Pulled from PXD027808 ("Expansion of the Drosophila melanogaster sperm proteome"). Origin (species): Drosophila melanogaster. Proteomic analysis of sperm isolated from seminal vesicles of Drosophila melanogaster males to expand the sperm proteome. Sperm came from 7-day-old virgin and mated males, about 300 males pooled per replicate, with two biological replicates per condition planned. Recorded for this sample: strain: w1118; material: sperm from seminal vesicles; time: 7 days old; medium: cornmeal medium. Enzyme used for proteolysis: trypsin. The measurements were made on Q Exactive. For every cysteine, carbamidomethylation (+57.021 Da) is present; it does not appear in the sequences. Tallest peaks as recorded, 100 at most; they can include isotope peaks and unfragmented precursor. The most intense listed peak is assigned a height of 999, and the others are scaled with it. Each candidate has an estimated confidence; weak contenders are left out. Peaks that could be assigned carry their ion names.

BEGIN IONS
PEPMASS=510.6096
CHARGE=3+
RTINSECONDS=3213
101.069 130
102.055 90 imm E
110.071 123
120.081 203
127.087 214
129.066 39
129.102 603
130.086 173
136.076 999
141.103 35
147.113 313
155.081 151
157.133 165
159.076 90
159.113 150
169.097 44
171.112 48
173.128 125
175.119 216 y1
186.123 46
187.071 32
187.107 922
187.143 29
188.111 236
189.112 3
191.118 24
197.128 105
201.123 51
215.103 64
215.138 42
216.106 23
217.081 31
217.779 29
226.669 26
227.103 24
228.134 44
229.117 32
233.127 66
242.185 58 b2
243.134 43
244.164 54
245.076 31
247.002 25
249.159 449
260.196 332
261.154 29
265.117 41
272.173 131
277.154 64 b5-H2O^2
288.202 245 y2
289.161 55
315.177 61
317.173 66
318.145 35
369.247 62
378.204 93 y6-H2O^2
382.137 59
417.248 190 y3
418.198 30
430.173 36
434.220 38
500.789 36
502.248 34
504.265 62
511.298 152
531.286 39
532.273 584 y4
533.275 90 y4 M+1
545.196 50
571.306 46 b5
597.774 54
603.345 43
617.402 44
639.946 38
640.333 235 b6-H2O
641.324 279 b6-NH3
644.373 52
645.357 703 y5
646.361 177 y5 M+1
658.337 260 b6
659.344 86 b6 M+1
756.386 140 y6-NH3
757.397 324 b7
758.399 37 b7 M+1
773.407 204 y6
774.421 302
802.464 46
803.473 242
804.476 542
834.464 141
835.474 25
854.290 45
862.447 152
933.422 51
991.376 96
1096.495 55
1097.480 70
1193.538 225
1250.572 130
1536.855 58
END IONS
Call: KIEEASVQIDELR
Conf.: 99%
Theoretical neutral mass: 1528.8097 Da
Share of listed intensity explained: 30%